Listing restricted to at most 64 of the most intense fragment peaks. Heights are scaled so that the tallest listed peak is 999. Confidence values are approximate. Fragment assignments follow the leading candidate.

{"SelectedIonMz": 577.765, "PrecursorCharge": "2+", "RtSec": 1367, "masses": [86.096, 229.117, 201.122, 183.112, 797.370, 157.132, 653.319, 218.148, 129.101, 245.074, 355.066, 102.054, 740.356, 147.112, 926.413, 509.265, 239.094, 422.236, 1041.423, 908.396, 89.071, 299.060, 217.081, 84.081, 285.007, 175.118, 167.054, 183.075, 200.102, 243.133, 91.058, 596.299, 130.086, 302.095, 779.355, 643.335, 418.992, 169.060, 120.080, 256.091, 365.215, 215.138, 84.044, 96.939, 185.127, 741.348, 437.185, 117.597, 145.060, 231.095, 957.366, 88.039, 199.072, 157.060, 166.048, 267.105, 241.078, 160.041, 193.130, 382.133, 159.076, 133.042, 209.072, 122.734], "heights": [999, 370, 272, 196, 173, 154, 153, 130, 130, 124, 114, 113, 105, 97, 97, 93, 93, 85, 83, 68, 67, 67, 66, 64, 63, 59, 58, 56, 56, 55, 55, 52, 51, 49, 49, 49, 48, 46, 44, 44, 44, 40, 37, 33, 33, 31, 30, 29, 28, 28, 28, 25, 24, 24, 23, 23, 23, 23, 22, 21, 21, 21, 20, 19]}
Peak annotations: immonium E-H2O = 84.04, immonium K-NH3 = 84.08, immonium L/I = 86.10, immonium D = 88.04, immonium E = 102.05, immonium F = 120.08, y1-H2O = 129.10, y1-NH3 = 130.09, GS internal = 145.06, y1 = 147.11, a2 = 201.12, DE-CO internal = 217.08, y2 = 218.15, b2 = 229.12, DE internal = 245.07, DEG internal = 302.10, y3 = 365.22, y4 = 422.24, y5 = 509.27, y6 = 596.30, y7 = 653.32, y8 = 740.36, y9-H2O = 779.36, y9 = 797.37, y10-H2O = 908.40, y10 = 926.41
Sequence: LDEGSGSSGFAK
ID confidence: 0.99
Molecular formula: C48H75N13O20
Calculated mass: 1153.5251 Da
Cleavages seen: 10 of 11
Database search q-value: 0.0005
From protein: Type II secretion system protein GspN (NITMOv2_2112, A0A0K2GCE7)
Residues: 109-120
Residues whose order the peaks leave open: L1-D2

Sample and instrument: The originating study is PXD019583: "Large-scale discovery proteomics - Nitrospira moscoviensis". The sample derives from Nitrospira moscoviensis. Sample details: run type: fraction series; strain: M-1; genome: NZ_CP011801.1; material: cells; medium: NOB mineral salts medium with nitrite; setting: membrane bioreactor, steady state; extract: soluble protein fraction, high pH reversed-phase fractionated; fraction: high pH fraction 1. The peptides come from proteins digested with trypsin. What were the spectra measured on? Q Exactive.